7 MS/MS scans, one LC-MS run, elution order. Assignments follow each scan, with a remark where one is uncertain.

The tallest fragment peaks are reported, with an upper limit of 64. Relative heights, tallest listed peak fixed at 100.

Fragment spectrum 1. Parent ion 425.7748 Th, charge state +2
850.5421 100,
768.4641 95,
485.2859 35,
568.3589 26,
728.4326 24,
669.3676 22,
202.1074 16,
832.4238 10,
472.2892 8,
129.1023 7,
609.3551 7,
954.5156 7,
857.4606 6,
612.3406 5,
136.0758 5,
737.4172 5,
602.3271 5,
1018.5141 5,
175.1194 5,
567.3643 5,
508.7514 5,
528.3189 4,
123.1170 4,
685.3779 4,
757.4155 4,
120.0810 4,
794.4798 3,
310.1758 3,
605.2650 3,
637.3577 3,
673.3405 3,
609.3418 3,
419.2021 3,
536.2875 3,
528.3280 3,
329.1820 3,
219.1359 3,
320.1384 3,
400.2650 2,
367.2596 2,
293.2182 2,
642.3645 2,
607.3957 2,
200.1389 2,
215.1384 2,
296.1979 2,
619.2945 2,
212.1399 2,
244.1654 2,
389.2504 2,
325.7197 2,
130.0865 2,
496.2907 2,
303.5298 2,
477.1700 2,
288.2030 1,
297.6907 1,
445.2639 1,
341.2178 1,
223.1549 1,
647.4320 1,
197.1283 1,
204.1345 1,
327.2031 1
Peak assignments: no assignments
Sequence: none found
Precursor neutral mass: 849.535 Da

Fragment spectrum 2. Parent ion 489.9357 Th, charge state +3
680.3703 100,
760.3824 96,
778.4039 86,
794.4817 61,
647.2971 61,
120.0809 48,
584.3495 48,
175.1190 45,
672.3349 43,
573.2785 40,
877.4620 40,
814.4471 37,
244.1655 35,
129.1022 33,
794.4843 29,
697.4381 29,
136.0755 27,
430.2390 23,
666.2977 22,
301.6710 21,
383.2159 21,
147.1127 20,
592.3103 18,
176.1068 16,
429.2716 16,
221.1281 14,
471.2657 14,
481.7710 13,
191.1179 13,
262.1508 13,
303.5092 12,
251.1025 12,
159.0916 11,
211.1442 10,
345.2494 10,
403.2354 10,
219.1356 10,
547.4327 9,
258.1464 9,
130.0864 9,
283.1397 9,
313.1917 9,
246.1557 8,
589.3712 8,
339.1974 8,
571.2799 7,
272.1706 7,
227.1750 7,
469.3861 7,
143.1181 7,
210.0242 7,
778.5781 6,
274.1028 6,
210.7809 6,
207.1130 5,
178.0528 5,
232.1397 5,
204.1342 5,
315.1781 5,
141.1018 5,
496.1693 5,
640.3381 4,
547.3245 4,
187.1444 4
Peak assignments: no assignments
Sequence: none found
Precursor neutral mass: 1466.785 Da

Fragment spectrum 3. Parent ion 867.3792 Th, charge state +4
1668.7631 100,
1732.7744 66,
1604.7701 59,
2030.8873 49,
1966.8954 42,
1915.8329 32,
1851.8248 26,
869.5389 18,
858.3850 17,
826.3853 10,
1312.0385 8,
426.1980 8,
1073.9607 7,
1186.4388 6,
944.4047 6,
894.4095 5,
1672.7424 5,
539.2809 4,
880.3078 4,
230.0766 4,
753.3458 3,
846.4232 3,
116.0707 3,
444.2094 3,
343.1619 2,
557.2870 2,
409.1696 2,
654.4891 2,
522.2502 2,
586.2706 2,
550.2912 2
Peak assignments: no assignments
Sequence: no peptide assigned
Precursor neutral mass: 3465.488 Da

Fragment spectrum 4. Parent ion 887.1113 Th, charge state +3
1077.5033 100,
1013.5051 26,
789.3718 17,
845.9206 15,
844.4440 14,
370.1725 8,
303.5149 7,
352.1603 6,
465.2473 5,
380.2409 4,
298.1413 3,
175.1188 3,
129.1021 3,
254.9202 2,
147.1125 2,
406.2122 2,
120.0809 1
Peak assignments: no assignments
Sequence: not identified
Precursor neutral mass: 2658.312 Da

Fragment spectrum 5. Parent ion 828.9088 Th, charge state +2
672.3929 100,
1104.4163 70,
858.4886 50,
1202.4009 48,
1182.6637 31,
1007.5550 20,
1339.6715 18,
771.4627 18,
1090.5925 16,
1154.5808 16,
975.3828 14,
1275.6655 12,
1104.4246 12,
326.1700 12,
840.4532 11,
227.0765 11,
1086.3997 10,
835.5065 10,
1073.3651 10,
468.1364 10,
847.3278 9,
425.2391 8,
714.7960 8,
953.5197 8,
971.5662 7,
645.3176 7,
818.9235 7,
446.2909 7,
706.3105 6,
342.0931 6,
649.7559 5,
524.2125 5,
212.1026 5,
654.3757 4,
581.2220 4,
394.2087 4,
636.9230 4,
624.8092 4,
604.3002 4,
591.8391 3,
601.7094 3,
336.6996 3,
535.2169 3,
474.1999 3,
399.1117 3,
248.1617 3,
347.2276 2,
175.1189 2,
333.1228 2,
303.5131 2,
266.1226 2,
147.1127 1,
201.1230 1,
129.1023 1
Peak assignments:
- y1, 175.1189
- y7, 835.5065
- y9, 1007.5550
- y10, 1154.5808
- y12, 1339.6715
- y10-CH4SO, 1090.5925
- y12-CH4SO, 1275.6655
Sequence: AVM(+15.99)GQM(+15.99)GDYLLSALR
Posterior probability: 0.65
Precursor neutral mass: 1655.803 Da

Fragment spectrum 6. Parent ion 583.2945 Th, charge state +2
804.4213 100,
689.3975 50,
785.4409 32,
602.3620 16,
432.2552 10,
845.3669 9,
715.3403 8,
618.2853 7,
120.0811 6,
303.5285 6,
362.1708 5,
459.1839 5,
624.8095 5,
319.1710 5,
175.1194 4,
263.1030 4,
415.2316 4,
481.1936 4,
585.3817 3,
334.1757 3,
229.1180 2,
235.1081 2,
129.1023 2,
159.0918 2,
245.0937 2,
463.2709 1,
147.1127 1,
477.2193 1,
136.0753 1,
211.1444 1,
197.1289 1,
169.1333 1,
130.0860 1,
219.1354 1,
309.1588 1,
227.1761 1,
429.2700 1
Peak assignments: no assignments
Sequence: none found
Precursor neutral mass: 1164.574 Da

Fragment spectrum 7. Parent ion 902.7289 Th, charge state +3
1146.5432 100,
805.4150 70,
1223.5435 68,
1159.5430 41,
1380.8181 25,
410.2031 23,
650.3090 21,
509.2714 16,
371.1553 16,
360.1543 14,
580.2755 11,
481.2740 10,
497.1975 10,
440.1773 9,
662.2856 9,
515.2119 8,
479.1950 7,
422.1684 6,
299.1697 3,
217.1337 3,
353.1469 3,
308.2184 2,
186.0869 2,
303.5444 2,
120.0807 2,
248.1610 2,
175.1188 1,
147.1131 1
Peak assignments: no assignments
Sequence: no confident match
Precursor neutral mass: 2705.165 Da

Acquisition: Source species: Chlamydomonas reinhardtii. Experimental condition: material: cells, membrane-enriched pellet; treatment: control (UV-B blocked); time: 16 h; medium: High Salt Medium. Enzyme: trypsin. Which instrument? Q Exactive HF.